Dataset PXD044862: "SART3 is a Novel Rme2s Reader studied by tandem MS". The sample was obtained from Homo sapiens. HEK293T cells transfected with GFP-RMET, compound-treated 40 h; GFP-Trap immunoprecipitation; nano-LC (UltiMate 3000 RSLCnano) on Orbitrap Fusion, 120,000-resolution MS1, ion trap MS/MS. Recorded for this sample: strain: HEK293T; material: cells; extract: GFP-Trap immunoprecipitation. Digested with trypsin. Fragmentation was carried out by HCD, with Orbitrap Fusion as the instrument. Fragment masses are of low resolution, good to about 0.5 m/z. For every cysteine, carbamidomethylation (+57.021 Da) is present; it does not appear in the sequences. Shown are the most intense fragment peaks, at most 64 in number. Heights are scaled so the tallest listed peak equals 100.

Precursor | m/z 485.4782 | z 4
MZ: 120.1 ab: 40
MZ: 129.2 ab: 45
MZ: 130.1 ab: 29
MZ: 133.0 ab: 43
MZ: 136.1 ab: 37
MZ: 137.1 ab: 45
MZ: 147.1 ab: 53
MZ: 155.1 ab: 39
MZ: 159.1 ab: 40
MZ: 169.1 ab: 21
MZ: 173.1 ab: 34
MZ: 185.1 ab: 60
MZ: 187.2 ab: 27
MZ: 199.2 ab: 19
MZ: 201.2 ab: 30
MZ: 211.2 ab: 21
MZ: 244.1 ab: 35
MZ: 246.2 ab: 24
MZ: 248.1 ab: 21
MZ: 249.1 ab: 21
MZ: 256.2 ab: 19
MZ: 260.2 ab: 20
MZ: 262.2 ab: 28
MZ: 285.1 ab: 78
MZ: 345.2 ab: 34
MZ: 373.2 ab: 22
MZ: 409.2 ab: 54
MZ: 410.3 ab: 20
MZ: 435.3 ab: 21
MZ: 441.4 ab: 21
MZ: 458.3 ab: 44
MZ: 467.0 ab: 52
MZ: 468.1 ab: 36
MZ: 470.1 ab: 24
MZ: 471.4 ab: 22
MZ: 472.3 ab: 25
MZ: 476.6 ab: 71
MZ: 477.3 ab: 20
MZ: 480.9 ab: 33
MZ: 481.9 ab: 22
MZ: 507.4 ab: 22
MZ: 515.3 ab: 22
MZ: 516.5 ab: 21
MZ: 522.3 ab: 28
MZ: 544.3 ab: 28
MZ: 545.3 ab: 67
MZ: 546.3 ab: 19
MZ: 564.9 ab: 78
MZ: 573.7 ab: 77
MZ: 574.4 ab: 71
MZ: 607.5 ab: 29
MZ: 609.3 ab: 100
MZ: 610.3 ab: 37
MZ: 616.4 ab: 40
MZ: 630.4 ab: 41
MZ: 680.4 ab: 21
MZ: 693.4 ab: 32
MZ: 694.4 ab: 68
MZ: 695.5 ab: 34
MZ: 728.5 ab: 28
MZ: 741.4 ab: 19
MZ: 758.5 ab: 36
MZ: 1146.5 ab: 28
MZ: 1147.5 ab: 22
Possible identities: {"EKEHYCLADLASLM(ox)DK": "highly likely"}
Modified residues: oxidation on M14; Formula: C82H131N21O29S2; Calculated monoisotopic mass: 1937.8863 Da; Precursor mass error: -1.3 ppm; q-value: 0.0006; Measured neutral mass: 1937.884 Da
Peak identities: y1-H2O = 129.2, imm(Y) = 136.1, y1 = 147.1, y2 = 262.2, y3 = 409.2, y3 isotope = 410.3, b8-H2O++ or b4-NH3 = 507.4, y4 = 522.3, b9++ = 573.7, y5 = 609.3, y5 isotope = 610.3, b10++ = 630.4, y6 = 680.4, b9 = 1146.5, b9 isotope = 1147.5